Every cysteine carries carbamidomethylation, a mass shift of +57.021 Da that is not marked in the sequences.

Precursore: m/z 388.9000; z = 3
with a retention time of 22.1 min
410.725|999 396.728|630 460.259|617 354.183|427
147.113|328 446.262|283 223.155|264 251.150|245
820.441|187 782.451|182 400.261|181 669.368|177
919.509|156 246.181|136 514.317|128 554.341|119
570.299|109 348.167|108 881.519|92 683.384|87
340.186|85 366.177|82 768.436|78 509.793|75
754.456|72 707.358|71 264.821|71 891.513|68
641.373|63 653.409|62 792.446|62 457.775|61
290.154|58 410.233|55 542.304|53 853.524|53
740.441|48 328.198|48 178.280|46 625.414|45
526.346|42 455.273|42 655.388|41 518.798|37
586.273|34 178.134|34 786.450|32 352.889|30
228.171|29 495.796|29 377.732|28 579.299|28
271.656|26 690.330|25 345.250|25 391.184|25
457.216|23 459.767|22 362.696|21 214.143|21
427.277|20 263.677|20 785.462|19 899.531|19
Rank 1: HLDGRQIVVK (0.99)
Modified residues: none
Chemical formula: C51H89N17O14
Calculated monoisotopic mass: 1163.6775 Da
Share of listed intensity explained: 60%
Bonds covered: 8 of 9
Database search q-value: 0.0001
Organism: Homo sapiens
Peak annotations: y1 = 147.113 | a2 = 223.155 | y2-18 = 228.171 | y2 = 246.181 | b2 = 251.150 | b5^2 = 290.154 | y3 = 345.250 | b3-18 = 348.167 | b6^2 = 354.183 | b3 = 366.177 | y7^2 = 400.261 | b7^2 = 410.725 | int(GRQI) = 455.273 | int(DGRQ) = 457.216 | y8^2 = 457.775 | b8^2 = 460.259 | b9^2 = 509.793 | y9^2 = 514.317 | b5 = 579.299 | b6-17 = 690.330 | b6 = 707.358 | a7 = 792.446 | b7 = 820.441 | a8 = 891.513 | b8 = 919.509

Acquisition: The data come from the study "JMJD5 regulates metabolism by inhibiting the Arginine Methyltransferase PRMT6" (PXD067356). The study's record names Homo sapiens and Mus musculus. Recorded for this sample: genotype: JMJD5 wild type. The peptides result from digestion with trypsin. Instrument and fragmentation method: Orbitrap Fusion Lumos, HCD.